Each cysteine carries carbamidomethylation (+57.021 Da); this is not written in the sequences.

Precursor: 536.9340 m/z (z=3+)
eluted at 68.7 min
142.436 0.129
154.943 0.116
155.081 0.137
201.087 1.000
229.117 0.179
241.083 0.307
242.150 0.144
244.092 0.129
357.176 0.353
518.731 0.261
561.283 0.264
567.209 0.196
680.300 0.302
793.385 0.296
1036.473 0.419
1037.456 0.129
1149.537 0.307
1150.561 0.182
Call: IDQLEGDHQLIQEA
Probability correct: 80%
Next best: another sequence or form (20%)
Peak annotations:
b2: 229.117
b3: 357.176
b9: 1036.473
b9 2+: 518.731
b10: 1149.537
y2-H2O: 201.087
internal QL: 242.150
internal DQ: 244.092

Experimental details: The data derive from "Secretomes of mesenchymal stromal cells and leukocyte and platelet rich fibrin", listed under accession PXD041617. Origin (species): Homo sapiens. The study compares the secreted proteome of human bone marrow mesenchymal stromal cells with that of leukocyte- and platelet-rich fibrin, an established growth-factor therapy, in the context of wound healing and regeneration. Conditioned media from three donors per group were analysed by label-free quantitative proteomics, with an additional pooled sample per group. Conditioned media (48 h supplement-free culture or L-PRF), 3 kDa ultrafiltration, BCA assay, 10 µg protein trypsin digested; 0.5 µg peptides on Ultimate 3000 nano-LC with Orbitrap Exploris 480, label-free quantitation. Sample details: material: L-PRF conditioned medium; extract: conditioned medium, 3 kDa ultrafiltration. Digestion protease: trypsin. Frag. method: HCD.